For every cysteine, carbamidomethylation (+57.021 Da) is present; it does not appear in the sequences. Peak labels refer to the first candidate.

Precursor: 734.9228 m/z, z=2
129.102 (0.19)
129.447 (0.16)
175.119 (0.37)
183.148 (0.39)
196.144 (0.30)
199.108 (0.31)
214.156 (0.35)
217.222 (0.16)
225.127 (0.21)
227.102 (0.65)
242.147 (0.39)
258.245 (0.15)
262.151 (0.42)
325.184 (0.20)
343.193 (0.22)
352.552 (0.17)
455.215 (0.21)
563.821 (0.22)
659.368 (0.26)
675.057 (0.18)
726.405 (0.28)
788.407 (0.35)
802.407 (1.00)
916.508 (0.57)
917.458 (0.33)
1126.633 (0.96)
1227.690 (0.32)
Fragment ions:
- 175.119: y1 +R
- 659.368: y5
- 788.407: y6 +E
- 916.508: y7 +K
- 1126.633: y9 +PI
- 563.821: y9++
- 1227.690: y10 +T
- 242.147: b2 +QL
- 343.193: b3 +T
- 225.127: b2-NH3
- 325.184: b3-H2O
- 214.156: a2
- 726.405: prec-NH3++
Ranking:
- QLTPIKEEEILR: 0.99
Molecular formula: C65H113N17O21; Share of listed intensity explained: 50%; Protein match: Aspartokinase (SPD_0377, A0A0H2ZN74); Taxon: Streptococcus pneumoniae; Precursor neutral mass: 1467.831 Da

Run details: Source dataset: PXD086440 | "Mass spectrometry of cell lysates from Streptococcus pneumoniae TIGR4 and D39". Organisms in this study: Streptococcus pneumoniae TIGR4 and Streptococcus pneumoniae D39. The sample: strain: D39; genotype: wild type; material: cell lysate; extract: size-exclusion fractions 4-5, >10 kDa, SDS-PAGE band. Proteins were proteolysed with trypsin. Tandem mass spectra were obtained on Q Exactive HF.